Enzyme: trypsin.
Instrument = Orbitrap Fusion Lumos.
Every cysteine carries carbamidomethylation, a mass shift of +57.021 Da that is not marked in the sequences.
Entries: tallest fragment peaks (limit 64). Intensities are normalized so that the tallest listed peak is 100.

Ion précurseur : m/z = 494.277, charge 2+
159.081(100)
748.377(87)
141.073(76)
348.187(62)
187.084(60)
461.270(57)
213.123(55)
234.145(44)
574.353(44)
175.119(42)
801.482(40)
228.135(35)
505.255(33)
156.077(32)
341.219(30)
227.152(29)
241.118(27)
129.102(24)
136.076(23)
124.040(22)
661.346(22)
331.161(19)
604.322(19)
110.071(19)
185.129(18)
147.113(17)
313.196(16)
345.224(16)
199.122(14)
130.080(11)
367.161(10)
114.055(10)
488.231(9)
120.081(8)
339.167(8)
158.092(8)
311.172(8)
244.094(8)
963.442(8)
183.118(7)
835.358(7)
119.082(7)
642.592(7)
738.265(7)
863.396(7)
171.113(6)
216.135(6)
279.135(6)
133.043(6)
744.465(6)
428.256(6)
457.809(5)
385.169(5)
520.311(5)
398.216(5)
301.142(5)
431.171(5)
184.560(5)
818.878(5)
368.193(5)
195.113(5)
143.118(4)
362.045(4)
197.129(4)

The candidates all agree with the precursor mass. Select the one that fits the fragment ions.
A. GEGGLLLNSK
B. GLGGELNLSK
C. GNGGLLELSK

Choice A (GEGGLLLNSK).

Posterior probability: 99%
Peak assignments:
129.102 → y1-H2O
147.113 → y1
216.135 → y2-H2O
228.135 → int(GGL)
234.145 → y2
244.094 → b3
331.161 → y3-NH3
341.219 → int(LLN)
348.187 → y3
461.270 → y4
574.353 → y5
744.465 → y7
801.482 → y8